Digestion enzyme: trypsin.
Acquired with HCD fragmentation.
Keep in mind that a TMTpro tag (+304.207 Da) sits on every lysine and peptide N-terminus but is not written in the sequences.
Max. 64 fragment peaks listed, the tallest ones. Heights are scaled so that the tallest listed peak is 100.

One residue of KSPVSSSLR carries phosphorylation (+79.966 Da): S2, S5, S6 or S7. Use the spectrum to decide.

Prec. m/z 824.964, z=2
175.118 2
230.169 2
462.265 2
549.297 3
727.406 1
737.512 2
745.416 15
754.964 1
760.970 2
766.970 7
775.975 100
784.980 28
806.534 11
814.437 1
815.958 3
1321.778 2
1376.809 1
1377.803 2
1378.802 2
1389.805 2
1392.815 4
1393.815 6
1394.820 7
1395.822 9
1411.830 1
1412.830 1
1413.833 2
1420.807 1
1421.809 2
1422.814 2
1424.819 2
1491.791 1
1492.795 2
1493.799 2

Site: S2. Peptide: KS(ph)PVSSSLR. On the basis of y5 at 549.297 and y7 at 745.416, the site that fits is S2, not S5. Supporting ion data: y4 at 462.265, y5 at 549.297 and y7 at 745.416. Fit: S2, not S6. Checked against y4 at 462.265, y5 at 549.297 and y7 at 745.416: S2 fits, no fit for S7.

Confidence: 0.99
What each peak is: 175.118 y1, 462.265 y4, 549.297 y5, 745.416 y7, 737.512 b1, 727.406 y7-H2O, 814.437 y8-H3PO4, 806.534 b2-H3PO4, 775.975 p-H3PO4++, 815.958 p-H2O++